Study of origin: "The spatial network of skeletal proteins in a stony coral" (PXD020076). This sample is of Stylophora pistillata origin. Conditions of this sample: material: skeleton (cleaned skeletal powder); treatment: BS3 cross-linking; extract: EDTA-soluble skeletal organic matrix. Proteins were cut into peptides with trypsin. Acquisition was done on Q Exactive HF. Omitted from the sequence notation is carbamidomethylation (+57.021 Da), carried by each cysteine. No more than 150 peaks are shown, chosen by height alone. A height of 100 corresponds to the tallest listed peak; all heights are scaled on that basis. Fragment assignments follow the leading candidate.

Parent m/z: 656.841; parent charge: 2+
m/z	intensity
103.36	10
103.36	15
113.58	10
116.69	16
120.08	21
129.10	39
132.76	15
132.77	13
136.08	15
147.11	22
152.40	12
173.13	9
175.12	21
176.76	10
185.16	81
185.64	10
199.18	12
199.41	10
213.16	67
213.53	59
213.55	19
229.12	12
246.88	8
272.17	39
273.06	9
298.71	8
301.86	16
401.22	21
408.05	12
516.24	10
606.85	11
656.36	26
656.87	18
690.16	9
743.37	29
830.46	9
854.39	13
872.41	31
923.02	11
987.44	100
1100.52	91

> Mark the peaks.
175.12 [y1] | 185.16 [a2] | 213.16 [b2] | 229.12 [internal ID] | 272.17 [y2] | 401.22 [y3] | 516.24 [y4] | 743.37 [y6] | 854.39 [y7-H2O] | 872.41 [y7] | 987.44 [y8] | 1100.52 [y9]

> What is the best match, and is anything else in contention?
VLIDENLDEPR
Estimated confidence: 99%

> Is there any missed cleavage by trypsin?
None.

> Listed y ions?
y1, y2, y3, y4, y6, y7, y8 and y9.

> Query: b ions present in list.
b2.